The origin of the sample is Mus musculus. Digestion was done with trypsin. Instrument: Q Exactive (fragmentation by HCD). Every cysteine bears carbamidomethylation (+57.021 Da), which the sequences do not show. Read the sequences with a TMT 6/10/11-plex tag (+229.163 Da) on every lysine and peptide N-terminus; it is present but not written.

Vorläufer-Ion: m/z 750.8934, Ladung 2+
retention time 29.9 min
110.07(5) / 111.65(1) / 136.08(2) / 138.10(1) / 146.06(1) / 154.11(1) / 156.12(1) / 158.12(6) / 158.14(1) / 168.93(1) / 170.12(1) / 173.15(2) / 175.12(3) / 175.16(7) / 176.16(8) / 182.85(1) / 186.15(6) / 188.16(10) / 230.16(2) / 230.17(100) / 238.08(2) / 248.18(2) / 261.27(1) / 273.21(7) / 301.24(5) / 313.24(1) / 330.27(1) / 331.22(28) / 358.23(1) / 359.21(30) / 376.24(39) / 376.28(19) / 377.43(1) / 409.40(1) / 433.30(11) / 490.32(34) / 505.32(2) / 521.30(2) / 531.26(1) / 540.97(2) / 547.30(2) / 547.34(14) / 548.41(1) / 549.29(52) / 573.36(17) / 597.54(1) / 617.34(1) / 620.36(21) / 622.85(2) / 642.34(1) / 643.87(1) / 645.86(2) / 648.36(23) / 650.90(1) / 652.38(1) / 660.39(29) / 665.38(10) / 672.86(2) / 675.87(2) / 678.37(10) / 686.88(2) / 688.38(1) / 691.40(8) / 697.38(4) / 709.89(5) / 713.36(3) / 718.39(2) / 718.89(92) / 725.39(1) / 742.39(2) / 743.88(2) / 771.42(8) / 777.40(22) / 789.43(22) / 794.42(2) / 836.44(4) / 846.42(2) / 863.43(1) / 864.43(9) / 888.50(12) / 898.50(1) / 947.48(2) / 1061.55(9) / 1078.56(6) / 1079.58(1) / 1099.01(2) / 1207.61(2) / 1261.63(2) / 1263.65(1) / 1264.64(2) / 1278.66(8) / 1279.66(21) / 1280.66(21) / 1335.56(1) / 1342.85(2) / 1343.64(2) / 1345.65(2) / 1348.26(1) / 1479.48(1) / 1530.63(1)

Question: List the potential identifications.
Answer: EW[+3.9949]VESM[+15.9949]GGK, 0.90

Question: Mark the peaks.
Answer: y1 at 376.28, y2 at 433.30, y3 at 490.32, b1 at 359.21, b2 at 549.29, b3 at 648.36, b4 at 777.40, b5 at 864.43, y4-CH4SO at 573.36, y5-CH4SO at 660.39, y6-CH4SO at 789.43, y7-CH4SO at 888.50, b5-H2O at 846.42, a1 at 331.22, a2 at 521.30, a3 at 620.36, a5 at 836.44, parent-CH4SO 2+ at 718.89, parent-NH3 2+ at 742.39, intact tag at 230.17